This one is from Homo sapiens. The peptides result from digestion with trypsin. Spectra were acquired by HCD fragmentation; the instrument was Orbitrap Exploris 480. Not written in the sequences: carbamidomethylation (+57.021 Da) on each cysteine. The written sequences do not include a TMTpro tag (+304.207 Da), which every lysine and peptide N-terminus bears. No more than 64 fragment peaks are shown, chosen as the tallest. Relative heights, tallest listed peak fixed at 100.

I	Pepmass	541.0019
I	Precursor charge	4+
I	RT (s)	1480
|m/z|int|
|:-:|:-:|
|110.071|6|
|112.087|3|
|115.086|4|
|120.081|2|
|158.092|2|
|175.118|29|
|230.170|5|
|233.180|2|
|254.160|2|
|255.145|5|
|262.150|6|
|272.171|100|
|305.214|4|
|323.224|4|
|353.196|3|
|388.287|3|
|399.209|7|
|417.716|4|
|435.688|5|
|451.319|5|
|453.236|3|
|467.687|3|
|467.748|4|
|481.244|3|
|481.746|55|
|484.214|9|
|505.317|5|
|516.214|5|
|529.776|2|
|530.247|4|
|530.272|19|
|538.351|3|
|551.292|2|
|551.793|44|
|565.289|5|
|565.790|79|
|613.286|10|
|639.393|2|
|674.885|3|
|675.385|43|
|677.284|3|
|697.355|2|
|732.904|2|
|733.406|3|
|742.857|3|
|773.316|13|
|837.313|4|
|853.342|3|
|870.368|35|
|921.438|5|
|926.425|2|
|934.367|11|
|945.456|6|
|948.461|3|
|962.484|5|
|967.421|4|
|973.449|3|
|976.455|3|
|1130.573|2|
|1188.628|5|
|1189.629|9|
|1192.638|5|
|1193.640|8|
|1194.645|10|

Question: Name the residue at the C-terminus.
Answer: R, that is, arginine.

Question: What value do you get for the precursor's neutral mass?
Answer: It comes to 2159.978 Da, via (m/z − 1.00728) × 4.

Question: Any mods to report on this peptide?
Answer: Yes, list oxidation on M12.

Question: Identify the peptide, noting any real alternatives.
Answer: ERDEAGPAPPCM[Oxidation]MHSR, 0.90; alternatively ERDEAGPAPPCMM[Oxidation]HSR, 0.10
The site of the modification is ambiguous.

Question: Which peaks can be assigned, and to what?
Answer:
- immonium H, 110.07
- immonium R-17, 112.09
- y1-17, 158.09
- y1, 175.12
- y2, 262.15
- intact tag, 305.21
- b3^2+, 353.20
- y3, 399.21
- b4^2+, 417.72
- y7-64^2+, 435.69
- b5^2+, 453.24
- y7^2+, 467.69
- b6^2+, 481.75
- y8-64^2+, 484.21
- y8^2+, 516.21
- y4, 530.25
- b7^2+, 530.27
- b8^2+, 565.79
- y5-64, 613.29
- y5, 677.28
- b11^2+, 742.86
- y6-64, 773.32
- y6, 837.31
- y7-64, 870.37
- y7, 934.37
- b6-17, 945.46
- b6, 962.48
- y8-64, 967.42
- b8, 1130.57

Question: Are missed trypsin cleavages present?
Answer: Missed after R2; count 1.